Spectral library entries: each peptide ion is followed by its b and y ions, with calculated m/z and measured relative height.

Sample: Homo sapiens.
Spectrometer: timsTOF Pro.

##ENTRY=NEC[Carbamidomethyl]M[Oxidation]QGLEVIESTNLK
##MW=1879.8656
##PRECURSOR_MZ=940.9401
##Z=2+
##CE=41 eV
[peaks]
ion 404.1234: 35 [b3]
ion 551.1589: 86 [b4]
ion 562.3195: 39 [y5]
ion 679.2174: 56 [b5]
ion 691.3621: 59 [y6]
ion 804.4462: 100 [y7]
ion 849.3229: 49 [b7]
ion 903.5146: 100 [y8]
ion 978.3655: 56 [b8]
ion 1032.5571: 34 [y9]
ion 1077.4340: 45 [b9]
ion 1190.5181: 51 [b10]
ion 1330.7213: 77 [y12]
END

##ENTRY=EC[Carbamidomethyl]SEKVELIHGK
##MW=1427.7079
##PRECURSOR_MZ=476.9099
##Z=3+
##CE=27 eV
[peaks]
ion 341.1932: 100 [y3]
ion 377.1125: 64 [b3]
ion 398.2398: 43 [y7^2]
ion 454.2773: 24 [y4]
ion 462.2873: 59 [y8^2]
ion 567.3613: 50 [y5]
ion 570.3246: 62 [y10^2]
ion 650.3399: 69 [y11^2]
ion 696.4039: 62 [y6]
ion 733.3185: 33 [b6]
ion 795.4723: 40 [y7]
ion 862.3611: 33 [b7]
ion 923.5673: 37 [y8]
END

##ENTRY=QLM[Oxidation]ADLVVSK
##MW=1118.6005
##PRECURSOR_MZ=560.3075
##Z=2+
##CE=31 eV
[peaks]
ion 234.1448: 48 [y2]
ion 333.2133: 62 [y3]
ion 389.1853: 18 [b3]
ion 432.2816: 49 [y4]
ion 545.3657: 18 [y5]
ion 575.2494: 17 [b5]
ion 660.3926: 100 [y6]
ion 688.3334: 27 [b6]
ion 731.4298: 79 [y7]
ion 787.4019: 18 [b7]
ion 878.4652: 56 [y8]
ion 991.5493: 11 [y9]
END

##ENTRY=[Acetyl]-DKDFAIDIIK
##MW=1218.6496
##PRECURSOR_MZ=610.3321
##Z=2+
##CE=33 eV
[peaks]
ion 260.1969: 44 [y2]
ion 286.1397: 53 [b2]
ion 373.2809: 36 [y3]
ion 401.1667: 61 [b3]
ion 488.3079: 44 [y4]
ion 548.2351: 11 [b4]
ion 601.3920: 100 [y5]
ion 619.2722: 30 [b5]
ion 672.4291: 43 [y6]
ion 732.3563: 30 [b6]
ion 819.4975: 47 [y7]
ion 847.3832: 52 [b7]
ion 934.5244: 81 [y8]
ion 960.4673: 22 [b8]
ion 1073.5514: 11 [b9]
END

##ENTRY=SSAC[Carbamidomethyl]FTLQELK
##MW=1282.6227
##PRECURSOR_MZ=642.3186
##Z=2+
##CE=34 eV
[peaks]
ion 260.1969: 51 [y2]
ion 517.2980: 48 [y4]
ion 630.3821: 46 [y5]
ion 731.4298: 80 [y6]
ion 878.4982: 100 [y7]
ion 1024.4404: 32 [b9]
ion 1038.5288: 64 [y8]
ion 1109.5659: 17 [y9]
END

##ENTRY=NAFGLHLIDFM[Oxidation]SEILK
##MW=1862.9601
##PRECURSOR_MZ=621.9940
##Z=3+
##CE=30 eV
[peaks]
ion 260.1969: 50 [y2]
ion 333.1557: 59 [b3]
ion 368.6991: 21 [y6^2]
ion 390.1772: 33 [b4]
ion 442.2333: 48 [y7^2]
ion 502.3235: 37 [y4]
ion 589.3555: 56 [y5]
ion 612.8309: 44 [y10^2]
ion 640.3202: 7 [b6]
ion 681.3603: 65 [y11^2]
ion 736.3909: 16 [y6]
ion 746.3505: 7 [b13^2]
ion 753.4042: 19 [b7]
ion 766.4131: 100 [y13^2]
ion 839.9473: 61 [y14^2]
ion 866.4883: 7 [b8]
ion 875.4658: 70 [y15^2]
ion 883.4594: 29 [y7]
ion 981.5153: 43 [b9]
ion 998.4863: 52 [y8]
ion 1111.5704: 35 [y9]
ion 1224.6544: 39 [y10]
END

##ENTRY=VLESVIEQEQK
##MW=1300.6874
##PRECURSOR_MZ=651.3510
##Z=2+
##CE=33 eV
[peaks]
ion 213.1598: 35 [b2]
ion 275.1714: 34 [y2]
ion 342.2024: 71 [b3]
ion 404.2140: 48 [y3]
ion 429.2344: 49 [b4]
ion 532.2726: 56 [y4]
ion 661.3151: 100 [y5]
ion 774.3992: 86 [y6]
ion 873.4677: 25 [y7]
ion 898.4880: 64 [b8]
ion 960.4996: 42 [y8]
ion 1089.5422: 39 [y9]
END

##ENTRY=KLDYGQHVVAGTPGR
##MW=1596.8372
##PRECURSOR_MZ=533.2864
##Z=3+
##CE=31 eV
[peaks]
ion 232.1404: 2 [y2]
ion 242.1863: 3 [b2]
ion 329.1876: 6 [y7^2]
ion 329.1932: 9 [y3]
ion 357.2133: 3 [b3]
ion 421.7114: 12 [b7^2]
ion 430.2408: 6 [y4]
ion 447.2512: 15 [y9^2]
ion 471.2456: 2 [b8^2]
ion 487.2623: 25 [y5]
ion 511.2805: 3 [y10^2]
ion 520.2766: 5 [b4]
ion 520.7798: 3 [b9^2]
ion 539.7913: 6 [y11^2]
ion 556.2984: 1 [b10^2]
ion 558.2994: 12 [y6]
ion 577.2980: 10 [b5]
ion 584.8091: 1 [b11^2]
ion 621.3229: 11 [y12^2]
ion 657.3679: 100 [y7]
ion 678.8364: 12 [y13^2]
ion 705.3566: 24 [b6]
ion 735.3784: 11 [y14^2]
ion 756.4363: 22 [y8]
ion 842.4155: 12 [b7]
ion 893.4952: 9 [y9]
ion 941.4839: 2 [b8]
ion 1021.5538: 1 [y10]
ion 1040.5524: 2 [b9]
ion 1078.5752: 1 [y11]
ion 1168.6110: 1 [b11]
END

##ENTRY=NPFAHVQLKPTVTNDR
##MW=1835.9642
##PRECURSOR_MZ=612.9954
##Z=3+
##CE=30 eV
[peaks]
ion 212.1030: 5 [b2]
ion 333.6715: 15 [b6^2]
ion 359.1714: 12 [b3]
ion 397.7008: 18 [b7^2]
ion 401.7063: 56 [y7^2]
ion 404.1888: 10 [y3]
ion 430.2085: 12 [b4]
ion 454.2429: 14 [b8^2]
ion 465.7538: 16 [y8^2]
ion 505.2365: 12 [y4]
ion 518.2903: 11 [b9^2]
ion 566.8167: 11 [b10^2]
ion 567.2674: 3 [b5]
ion 586.3251: 17 [y10^2]
ion 604.3049: 30 [y5]
ion 635.8593: 5 [y11^2]
ion 666.3358: 10 [b6]
ion 704.3888: 6 [y12^2]
ion 705.3526: 25 [y6]
ion 739.9073: 18 [y13^2]
ion 774.4201: 5 [b14^2]
ion 794.3944: 7 [b7]
ion 802.4053: 100 [y7]
ion 813.4415: 20 [y14^2]
ion 861.9680: 12 [y15^2]
ion 907.4785: 13 [b8]
ion 930.5003: 20 [y8]
ion 1035.5735: 4 [b9]
ion 1043.5844: 7 [y9]
ion 1171.6429: 7 [y10]
END

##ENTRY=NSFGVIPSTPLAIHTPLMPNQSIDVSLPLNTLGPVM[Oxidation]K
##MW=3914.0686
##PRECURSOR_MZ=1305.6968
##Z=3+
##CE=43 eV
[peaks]
ion 505.2405: 65 [b5]
ion 547.2908: 31 [y5]
ion 618.3246: 83 [b6]
ion 643.3629: 89 [y12^2]
ion 715.3774: 19 [b7]
ion 903.4570: 71 [b9]
ion 1085.5659: 44 [y20^2]
ion 1085.6023: 93 [y10]
ion 1108.5802: 31 [b21^2]
ion 1142.1080: 74 [y21^2]
ion 1190.6344: 78 [y22^2]
ion 1266.1517: 100 [b24^2]
ion 1309.6876: 65 [y24^2]
ion 1315.6860: 33 [b25^2]
ion 1649.3829: 49 [y31^2]
END

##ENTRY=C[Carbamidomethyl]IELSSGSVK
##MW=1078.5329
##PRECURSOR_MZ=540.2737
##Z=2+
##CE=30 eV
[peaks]
ion 246.1812: 33 [y2]
ion 274.1220: 33 [b2]
ion 333.2133: 24 [y3]
ion 390.2347: 19 [y4]
ion 403.1646: 22 [b3]
ion 477.2667: 17 [y5]
ion 516.2487: 36 [b4]
ion 564.2988: 57 [y6]
ion 677.3828: 62 [y7]
ion 806.4254: 100 [y8]
ion 919.5095: 8 [y9]
END

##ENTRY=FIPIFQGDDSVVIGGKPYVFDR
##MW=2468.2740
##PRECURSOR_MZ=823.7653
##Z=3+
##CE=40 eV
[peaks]
ion 261.1598: 21 [b2]
ion 290.1459: 33 [y2]
ion 358.2125: 56 [b3]
ion 398.7030: 17 [y6^2]
ion 437.2143: 25 [y3]
ion 471.2966: 31 [b4]
ion 519.7720: 31 [y9^2]
ion 536.2827: 17 [y4]
ion 576.3140: 13 [y10^2]
ion 618.3650: 33 [b5]
ion 625.8482: 28 [y11^2]
ion 675.3824: 38 [y12^2]
ion 699.3461: 11 [y5]
ion 718.8984: 33 [y13^2]
ion 746.4236: 8 [b6]
ion 776.4119: 42 [y14^2]
ion 796.3988: 56 [y6]
ion 833.9254: 21 [y15^2]
ion 862.4362: 100 [y16^2]
ion 918.4720: 27 [b8]
ion 924.4938: 34 [y7]
ion 926.4654: 79 [y17^2]
ion 981.5153: 7 [y8]
ion 999.9996: 87 [y18^2]
ion 1038.5367: 29 [y9]
ion 1056.5416: 23 [y19^2]
ion 1105.0680: 76 [y20^2]
ion 1151.6207: 36 [y10]
ion 1250.6892: 6 [y11]
END

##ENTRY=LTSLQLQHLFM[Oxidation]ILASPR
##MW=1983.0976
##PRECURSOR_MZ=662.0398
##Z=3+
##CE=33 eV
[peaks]
ion 272.1717: 48 [y2]
ion 359.2037: 28 [y3]
ion 430.2408: 76 [y4]
ion 517.8033: 39 [b9^2]
ion 543.3137: 56 [b5]
ion 543.3250: 51 [y5]
ion 600.8315: 100 [y10^2]
ion 656.3978: 8 [b6]
ion 656.4090: 28 [y6]
ion 664.8552: 60 [b11^2]
ion 721.4028: 31 [y12^2]
ion 784.4564: 31 [b7]
ion 785.4321: 40 [y13^2]
ion 803.4444: 7 [y7]
ion 841.9742: 65 [y14^2]
ion 885.4902: 89 [y15^2]
ion 936.0140: 45 [y16^2]
ion 950.5128: 28 [y8]
ion 1063.5969: 9 [y9]
ion 1200.6558: 23 [y10]
END